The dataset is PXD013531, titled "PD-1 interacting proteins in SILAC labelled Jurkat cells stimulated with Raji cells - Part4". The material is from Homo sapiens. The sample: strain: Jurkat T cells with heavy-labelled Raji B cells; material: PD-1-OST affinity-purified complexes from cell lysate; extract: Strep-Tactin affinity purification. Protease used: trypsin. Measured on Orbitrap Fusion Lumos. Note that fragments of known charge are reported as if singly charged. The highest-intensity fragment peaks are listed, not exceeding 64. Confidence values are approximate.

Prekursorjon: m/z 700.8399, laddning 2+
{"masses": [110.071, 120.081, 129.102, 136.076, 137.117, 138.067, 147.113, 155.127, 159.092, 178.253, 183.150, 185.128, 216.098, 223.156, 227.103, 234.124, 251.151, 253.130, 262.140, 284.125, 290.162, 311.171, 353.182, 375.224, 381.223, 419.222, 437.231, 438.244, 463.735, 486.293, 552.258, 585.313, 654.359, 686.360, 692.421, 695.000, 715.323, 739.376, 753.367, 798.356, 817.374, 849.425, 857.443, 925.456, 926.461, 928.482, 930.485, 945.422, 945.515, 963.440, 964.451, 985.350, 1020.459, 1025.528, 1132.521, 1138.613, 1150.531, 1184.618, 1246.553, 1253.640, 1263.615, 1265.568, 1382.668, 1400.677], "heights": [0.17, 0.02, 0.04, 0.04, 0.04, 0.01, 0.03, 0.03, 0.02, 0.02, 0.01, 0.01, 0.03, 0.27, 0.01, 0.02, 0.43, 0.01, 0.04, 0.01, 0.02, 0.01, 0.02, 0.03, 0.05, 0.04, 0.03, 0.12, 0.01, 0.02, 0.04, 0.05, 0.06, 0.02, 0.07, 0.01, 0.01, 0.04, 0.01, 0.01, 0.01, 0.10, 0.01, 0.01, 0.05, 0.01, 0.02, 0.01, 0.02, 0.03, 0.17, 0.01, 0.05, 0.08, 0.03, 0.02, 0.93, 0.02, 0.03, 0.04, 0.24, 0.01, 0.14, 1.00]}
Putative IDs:
* HLWDYTFGPEK(+8) (0.99)
Calculated monoisotopic mass: 1399.6652 Da
Precursor mass error: +0.0 ppm
Cleavages seen: 9 of 10
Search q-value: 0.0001
Protein: Actin-related protein 2 (ACTR2, P61160)
Protein positions: 87-97
Precursor neutral mass: 1399.665 Da
Order not shown by the fragments: P9-E10
Explained peaks: 110.07 H immonium, 120.08 F immonium, 136.08 Y immonium, 137.12 y(1)-18, 155.13 y(1), 159.09 W immonium, 223.16 a(2), 227.10 internal PE, 251.15 b(2), 284.13 internal GPE, 381.22 y(3), 419.22 b(3)-18, 437.23 b(3), 438.24 y(4), 552.26 b(4), 585.31 y(5), 686.36 y(6), 715.32 b(5), 798.36 b(6)-18, 849.43 y(7), 945.42 b(7)-18, 963.44 b(7), 964.45 y(8), 1020.46 b(8), 1132.52 y(9)-18, 1150.53 y(9), 1246.55 b(10), 1263.62 y(10), 1400.68 p